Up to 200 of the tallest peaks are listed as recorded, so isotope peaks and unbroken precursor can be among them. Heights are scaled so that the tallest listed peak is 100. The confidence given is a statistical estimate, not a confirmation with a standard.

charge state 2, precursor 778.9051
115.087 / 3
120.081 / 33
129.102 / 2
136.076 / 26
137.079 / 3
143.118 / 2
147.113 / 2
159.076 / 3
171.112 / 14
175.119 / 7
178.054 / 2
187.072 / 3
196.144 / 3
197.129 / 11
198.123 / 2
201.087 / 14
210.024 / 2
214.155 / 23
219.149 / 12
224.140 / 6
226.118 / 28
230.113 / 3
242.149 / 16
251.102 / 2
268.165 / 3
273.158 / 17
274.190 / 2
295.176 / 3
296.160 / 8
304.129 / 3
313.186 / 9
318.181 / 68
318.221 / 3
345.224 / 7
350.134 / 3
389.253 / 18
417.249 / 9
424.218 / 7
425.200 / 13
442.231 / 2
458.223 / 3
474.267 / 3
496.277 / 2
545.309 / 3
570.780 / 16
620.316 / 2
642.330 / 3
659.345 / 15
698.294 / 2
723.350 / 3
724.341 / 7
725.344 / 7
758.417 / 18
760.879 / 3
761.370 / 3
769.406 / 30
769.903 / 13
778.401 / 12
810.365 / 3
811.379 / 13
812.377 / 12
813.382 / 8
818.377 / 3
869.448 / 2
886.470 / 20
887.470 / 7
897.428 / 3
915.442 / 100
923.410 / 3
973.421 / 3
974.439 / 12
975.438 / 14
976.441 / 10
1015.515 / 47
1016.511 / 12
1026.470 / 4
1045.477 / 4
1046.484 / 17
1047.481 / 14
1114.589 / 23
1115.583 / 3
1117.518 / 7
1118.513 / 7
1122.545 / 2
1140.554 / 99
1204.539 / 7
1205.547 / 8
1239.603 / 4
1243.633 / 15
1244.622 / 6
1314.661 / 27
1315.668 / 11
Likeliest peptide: VAFVPQPGPTSEEAK
P(correct): 0.95
Mass error: +4.8 ppm; Intensity explained: 36%; Bonds covered: 7 of 14; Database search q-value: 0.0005; Protein: Oligoribonuclease (RAM_36335, A0A9R0P3T5); Position in protein: 165-179; Organism: Amycolatopsis mediterranei; Order not fixed by the main ion series: V1-A2, P5-Q6, P9-A14
Annotation: 120.081 is immonium F, 129.102 is y1-H2O, 143.118 is a2, 147.113 is y1, 171.112 is b2, 318.181 is b3, 389.253 is a4, 417.249 is b4, 458.223 is y9^2, 570.780 is y11^2, 620.316 is y12^2, 761.370 is y7, 818.377 is y8, 897.428 is y9-H2O, 915.442 is y9, 1026.470 is y10-NH3, 1122.545 is y11-H2O, 1140.554 is y11, 1239.603 is y12
Likely also present: QLAEVEQVNAEAVR (2+, m/z 778.41): 175.119 is y1, 242.149 is b2, 313.186 is b3, 345.224 is y3, 442.231 is b4, 474.267 is y4, 659.345 is y6, 758.417 is y7, 886.470 is y8, 1015.515 is y9, 1114.589 is y10, 1243.633 is y11, 1314.661 is y12

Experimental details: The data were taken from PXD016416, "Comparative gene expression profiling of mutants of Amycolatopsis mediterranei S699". In terms of species, the sample is from Amycolatopsis mediterranei S699. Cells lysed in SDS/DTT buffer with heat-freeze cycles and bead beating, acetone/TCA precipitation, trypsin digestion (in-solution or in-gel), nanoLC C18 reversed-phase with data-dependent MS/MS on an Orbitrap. Sample conditions: material: cells. Enzymatic digestion was performed using trypsin. Spectra from Q Exactive.